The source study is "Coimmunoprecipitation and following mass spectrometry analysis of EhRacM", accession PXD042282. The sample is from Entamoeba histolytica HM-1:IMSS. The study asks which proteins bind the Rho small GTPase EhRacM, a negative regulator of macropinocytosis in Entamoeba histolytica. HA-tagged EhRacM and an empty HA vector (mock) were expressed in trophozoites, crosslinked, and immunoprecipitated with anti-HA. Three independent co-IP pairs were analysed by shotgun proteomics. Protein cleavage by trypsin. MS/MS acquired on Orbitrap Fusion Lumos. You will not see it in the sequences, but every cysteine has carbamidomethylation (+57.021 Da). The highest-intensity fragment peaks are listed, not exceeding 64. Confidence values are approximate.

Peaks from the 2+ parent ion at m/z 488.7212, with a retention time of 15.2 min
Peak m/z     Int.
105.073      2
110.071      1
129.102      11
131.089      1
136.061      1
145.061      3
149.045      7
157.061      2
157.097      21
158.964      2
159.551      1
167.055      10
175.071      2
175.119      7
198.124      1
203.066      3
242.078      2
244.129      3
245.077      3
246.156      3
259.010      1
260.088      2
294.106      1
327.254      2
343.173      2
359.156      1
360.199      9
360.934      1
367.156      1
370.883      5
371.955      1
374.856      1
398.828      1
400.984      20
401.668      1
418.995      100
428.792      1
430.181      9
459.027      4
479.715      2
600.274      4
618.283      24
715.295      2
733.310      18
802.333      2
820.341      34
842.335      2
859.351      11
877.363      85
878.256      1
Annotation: 175.119: y(1), 246.156: y(2), 360.199: y(3), 618.283: y(5), 733.310: y(6), 367.156: y(6) 2+, 820.341: y(7), 877.363: y(8), 157.097: b(2), 244.129: b(3), 359.156: b(4), 343.173: y(3)-NH3, 600.274: y(5)-H2O, 715.295: y(6)-H2O, 401.668: y(7)-H2O 2+, 859.351: y(8)-H2O, 430.181: y(8)-H2O 2+, 129.102: a(2), 479.715: p-H2O 2+, 145.061: internal GS, 175.071: internal SD-CO, 203.066: internal SD, 242.078: internal GSD-H2O, 245.077: internal DE, 260.088: internal GSD
Match: VGSDEENAR
Reliability: almost certain
Other possibilities: n/a
Monoisotopic mass: 975.4258 Da
Precursor error: +2.1 ppm
Intensity explained: 60%
Backbone bonds with an ion: 7 of 8
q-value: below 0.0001
From protein: Malate dehydrogenase, putative (EHI_165350, C4M213)
Protein positions: 25-33
Protein's organism: Entamoeba histolytica
Observed mass: 975.428 Da